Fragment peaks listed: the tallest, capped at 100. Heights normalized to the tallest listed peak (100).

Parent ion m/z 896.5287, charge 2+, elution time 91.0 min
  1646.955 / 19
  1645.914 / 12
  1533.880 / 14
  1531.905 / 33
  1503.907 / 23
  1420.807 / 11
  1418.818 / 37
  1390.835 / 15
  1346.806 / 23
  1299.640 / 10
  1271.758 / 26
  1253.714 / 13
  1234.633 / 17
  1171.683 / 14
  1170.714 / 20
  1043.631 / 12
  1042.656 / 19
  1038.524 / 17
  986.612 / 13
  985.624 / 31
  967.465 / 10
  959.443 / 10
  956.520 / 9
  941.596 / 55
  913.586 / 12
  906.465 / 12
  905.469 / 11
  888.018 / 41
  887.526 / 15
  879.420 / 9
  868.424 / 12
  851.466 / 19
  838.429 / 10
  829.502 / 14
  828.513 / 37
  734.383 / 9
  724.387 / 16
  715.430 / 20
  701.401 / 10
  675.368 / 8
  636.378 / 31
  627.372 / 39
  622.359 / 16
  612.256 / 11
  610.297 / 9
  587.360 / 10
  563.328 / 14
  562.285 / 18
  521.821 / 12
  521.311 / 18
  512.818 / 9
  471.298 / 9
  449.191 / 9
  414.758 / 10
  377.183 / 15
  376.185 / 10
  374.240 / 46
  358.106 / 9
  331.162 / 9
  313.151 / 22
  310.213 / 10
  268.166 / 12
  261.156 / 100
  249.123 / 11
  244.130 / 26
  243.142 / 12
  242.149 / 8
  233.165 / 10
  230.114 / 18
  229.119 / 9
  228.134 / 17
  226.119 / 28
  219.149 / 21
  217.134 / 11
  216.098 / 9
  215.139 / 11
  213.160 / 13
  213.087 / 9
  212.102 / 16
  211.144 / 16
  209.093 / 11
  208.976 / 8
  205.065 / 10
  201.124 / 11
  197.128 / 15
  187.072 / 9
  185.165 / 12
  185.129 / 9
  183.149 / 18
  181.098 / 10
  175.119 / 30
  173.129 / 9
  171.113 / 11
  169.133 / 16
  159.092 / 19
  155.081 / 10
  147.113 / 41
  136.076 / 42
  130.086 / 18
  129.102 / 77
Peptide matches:
  RIGFIQIITQTFLNK, probability 50%
  RIGFLQIITQTFLNK, probability 50%
These differ only by I and L, which have the same mass.
Precursor neutral mass: 1791.043 Da
Peak annotations, taking the likeliest candidate: y1-H2O 129.102; y1-NH3 130.086; y1 147.113; int(IG) 171.113; int(IT-H2O) 197.128; int(TQ-H2O) 212.102; int(IT) 215.139; int(LN) 228.134; int(TQ) 230.114; int(IQ) 242.149; y2-NH3 244.130; int(TF) 249.123; y2 261.156; int(TQT-H2O) 313.151; int(TQT) 331.162; y3 374.240; int(QTF) 377.183; b7^2+ 414.758; b8^2+ 471.298; b9-H2O^2+ 512.818; y4 521.311; b9^2+ 521.821; b5 587.360; y5 622.359; b11-H2O^2+ 627.372; b11^2+ 636.378; b12-NH3^2+ 701.401; b6 715.430; b7 828.513; y7 851.466; p-H2O^2+ 887.526; p-NH3^2+ 888.018; b8 941.596; b9 1042.656; b10 1170.714; b11 1271.758; b12 1418.818; a13 1503.907; b13 1531.905

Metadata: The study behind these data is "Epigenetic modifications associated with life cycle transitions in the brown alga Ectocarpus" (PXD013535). The sample was prepared from Ectocarpus siliculosus. Conditions of this sample: strain: Ec32; material: histones from isolated nuclei; extract: acid-extracted histones, SDS-PAGE gel band, protease digest. For digestion, trypsin was used. Spectra were recorded on Q Exactive HF-X using HCD fragmentation.